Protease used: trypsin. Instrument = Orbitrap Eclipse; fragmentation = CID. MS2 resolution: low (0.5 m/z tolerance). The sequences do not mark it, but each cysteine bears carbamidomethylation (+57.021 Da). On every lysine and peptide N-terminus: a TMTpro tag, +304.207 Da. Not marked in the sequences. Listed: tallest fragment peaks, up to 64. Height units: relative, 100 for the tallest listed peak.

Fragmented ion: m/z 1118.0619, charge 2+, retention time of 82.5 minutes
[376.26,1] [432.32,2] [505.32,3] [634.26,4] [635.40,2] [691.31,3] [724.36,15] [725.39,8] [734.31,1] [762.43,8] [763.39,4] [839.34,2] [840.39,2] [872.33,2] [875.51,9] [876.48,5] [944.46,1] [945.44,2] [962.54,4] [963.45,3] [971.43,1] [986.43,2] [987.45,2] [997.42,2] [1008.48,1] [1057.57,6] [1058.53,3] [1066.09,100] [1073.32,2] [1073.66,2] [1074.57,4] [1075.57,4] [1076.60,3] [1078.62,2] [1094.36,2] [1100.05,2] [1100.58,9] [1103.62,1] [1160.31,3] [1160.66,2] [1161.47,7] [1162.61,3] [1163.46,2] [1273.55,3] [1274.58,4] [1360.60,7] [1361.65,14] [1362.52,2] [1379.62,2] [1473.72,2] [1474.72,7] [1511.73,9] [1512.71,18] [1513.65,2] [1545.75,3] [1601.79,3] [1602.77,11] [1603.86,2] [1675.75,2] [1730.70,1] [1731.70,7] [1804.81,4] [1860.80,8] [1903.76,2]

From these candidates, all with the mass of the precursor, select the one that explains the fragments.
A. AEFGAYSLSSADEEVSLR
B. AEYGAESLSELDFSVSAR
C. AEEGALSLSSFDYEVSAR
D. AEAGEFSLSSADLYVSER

C, AEEGALSLSSFDYEVSAR. Series b and y, matched ions: 5 for A, 5 for B, 21 for C and 6 for D.

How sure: firm, 99%
Assignments: {"b(1)": 376.26, "y(4)": 432.32, "b(2)": 505.32, "b(3)": 634.26, "b(3) 13C": 635.40, "b(4)": 691.31, "y(6)": 724.36, "y(6) 13C": 725.39, "b(5)": 762.43, "b(5) 13C": 763.39, "y(7)": 839.34, "y(7) 13C": 840.39, "b(6)": 875.51, "b(6) 13C": 876.48, "b(7)-H2O": 944.46, "b(7)": 962.54, "b(7) 13C": 963.45, "y(8)": 986.43, "b(8)-H2O": 1057.57, "b(8)": 1075.57, "b(8) 13C": 1076.60, "b(9)": 1162.61, "b(9) 13C": 1163.46, "y(11)": 1273.55, "y(12)": 1360.60, "b(12)": 1511.73, "y(15)": 1601.79}